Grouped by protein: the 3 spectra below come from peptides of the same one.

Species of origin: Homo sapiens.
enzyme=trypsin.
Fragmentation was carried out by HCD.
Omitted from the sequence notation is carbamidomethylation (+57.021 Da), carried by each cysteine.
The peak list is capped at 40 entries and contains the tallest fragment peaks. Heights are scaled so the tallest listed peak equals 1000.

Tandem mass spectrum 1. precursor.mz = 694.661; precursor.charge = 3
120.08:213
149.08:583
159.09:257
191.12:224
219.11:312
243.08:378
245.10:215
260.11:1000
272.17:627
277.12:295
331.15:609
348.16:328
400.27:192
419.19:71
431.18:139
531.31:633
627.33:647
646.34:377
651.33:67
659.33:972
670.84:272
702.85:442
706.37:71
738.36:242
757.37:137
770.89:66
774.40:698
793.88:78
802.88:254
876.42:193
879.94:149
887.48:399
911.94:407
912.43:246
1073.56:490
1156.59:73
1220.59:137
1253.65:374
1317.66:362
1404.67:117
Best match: MQAFEASPM[+15.9949]WLQDMKPR, 0.99
Assigned peaks:
mz,ion
260.11,b2
659.33,y10++
774.40,y6
627.33,y10-CH4SO++
531.31,y4
272.17,y2
331.15,b3
1073.56,y8
702.85,y11++
911.94,y15++
887.48,y7
243.08,b2-NH3
646.34,y5
1253.65,y10-CH4SO
1317.66,y10
348.16,internal AFE
219.11,internal AF
277.12,internal FE
670.84,y11-CH4SO++
159.09,imm W
802.88,y13++
738.36,y12++
191.12,internal AF-CO
245.10,internal PM[+15.9949]
120.08,imm F
876.42,y14++
400.27,y3
879.94,y15-CH4SO++
431.18,internal PM[+15.9949]W
757.37,y6-NH3
1220.59,y9
1404.67,y11
793.88,y13-H2O++
419.19,internal AFEA
770.89,y13-CH4SO++

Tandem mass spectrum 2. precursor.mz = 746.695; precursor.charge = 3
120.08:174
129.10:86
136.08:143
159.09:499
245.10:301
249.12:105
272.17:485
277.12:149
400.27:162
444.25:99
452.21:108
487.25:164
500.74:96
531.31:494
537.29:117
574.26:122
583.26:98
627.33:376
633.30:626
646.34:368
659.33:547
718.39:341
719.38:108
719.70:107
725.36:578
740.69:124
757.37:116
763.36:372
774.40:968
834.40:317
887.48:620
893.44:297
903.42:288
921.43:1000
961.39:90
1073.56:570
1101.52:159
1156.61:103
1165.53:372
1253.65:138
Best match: RMQAFEASPM[+15.9949]WLQDMKPR, 0.99
Assigned peaks:
mz,ion
921.43,b8
774.40,y6
887.48,y7
725.36,precursor-CH4SO+++
1073.56,y8
659.33,y10++
159.09,imm W
531.31,y4
272.17,y2
627.33,y10-CH4SO++
763.36,b6
1165.53,b10
646.34,y5
834.40,b7
245.10,internal PM[+15.9949]
893.44,a8
903.42,b8-H2O
120.08,imm F
487.25,b4
400.27,y3
1101.52,b10-CH4SO
277.12,internal FE
1253.65,y10-CH4SO
740.69,precursor-H2O+++
574.26,b10-H2O++
537.29,y8++
757.37,y6-NH3
452.21,b8-H2O++
249.12,internal FE-CO
1156.61,y9-CH4SO
444.25,y7++
583.26,b10++
500.74,b9-H2O++

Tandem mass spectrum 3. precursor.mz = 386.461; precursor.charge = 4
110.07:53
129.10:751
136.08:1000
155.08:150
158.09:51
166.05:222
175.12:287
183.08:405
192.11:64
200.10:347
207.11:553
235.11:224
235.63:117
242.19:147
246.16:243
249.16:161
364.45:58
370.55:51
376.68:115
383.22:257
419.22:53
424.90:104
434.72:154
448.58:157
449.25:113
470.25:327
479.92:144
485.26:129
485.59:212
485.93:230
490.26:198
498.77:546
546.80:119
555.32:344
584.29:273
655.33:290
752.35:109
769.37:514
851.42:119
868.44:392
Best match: AQAYLKVNANSHAR, 0.99
Assigned peaks:
mz,ion
136.08,imm Y
207.11,internal AY-CO
498.77,y9++
769.37,y7
183.08,b2-NH3
868.44,y8
200.10,b2
555.32,y10++
470.25,y4
655.33,y6
175.12,y1
584.29,y5
383.22,y3
246.16,y2
235.11,internal AY
490.26,y9-NH3++
448.58,y12+++
434.72,y8++
242.19,internal LK
546.80,y10-NH3++
851.42,y8-NH3
235.63,y4++
376.68,y7-NH3++
752.35,y7-NH3
424.90,y11+++
192.11,y3++
110.07,imm H
158.09,y1-NH3
370.55,y10+++

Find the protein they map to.
V-set and transmembrane domain-containing protein 2A (VSTM2A, Q8TAG5).

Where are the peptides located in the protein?
AQAYLKVNANSHAR (142-155), RMQAFEASPMWLQDMKPR (156-173), MQAFEASPMWLQDMKPR (157-173).

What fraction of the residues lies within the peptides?
The sequence coverage is 32 of 236 residues, equal to 14%.